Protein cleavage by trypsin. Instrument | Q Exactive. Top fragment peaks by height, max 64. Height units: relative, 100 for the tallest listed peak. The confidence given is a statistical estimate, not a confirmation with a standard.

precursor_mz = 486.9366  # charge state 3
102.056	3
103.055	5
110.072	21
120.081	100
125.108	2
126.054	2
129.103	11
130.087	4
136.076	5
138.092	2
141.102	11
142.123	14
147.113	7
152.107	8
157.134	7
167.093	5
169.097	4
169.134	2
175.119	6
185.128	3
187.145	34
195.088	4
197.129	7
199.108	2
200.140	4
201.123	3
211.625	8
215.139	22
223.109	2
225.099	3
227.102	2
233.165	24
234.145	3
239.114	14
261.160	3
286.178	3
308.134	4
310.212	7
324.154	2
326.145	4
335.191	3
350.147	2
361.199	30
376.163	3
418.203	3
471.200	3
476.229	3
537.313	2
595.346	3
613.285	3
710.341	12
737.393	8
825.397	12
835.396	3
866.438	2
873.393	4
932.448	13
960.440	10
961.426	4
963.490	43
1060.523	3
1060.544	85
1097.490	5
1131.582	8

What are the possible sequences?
{"LTLAPPEAEFSRK": "near certain, 99%"}

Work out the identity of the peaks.
120.081 [imm F] | 1060.544 [y9] | 963.490 [y8] | 187.145 [a2] | 215.139 [b2] | 141.102 [AP-CO internal] | 129.103 [y1-H2O] | 1131.582 [y10] | 737.393 [y6] | 197.129 [b2-H2O] | 157.134 [LA-CO internal] | 147.113 [y1] | 310.212 [b3-H2O] | 130.087 [y1-NH3] | 169.097 [AP internal] | 102.056 [imm E] | 185.128 [LA internal] | 286.178 [TLA internal] | 227.102 [PE internal] | 199.108 [PE-CO internal] | 537.313 [y4] | 866.438 [y7] | 324.154 [PPE internal]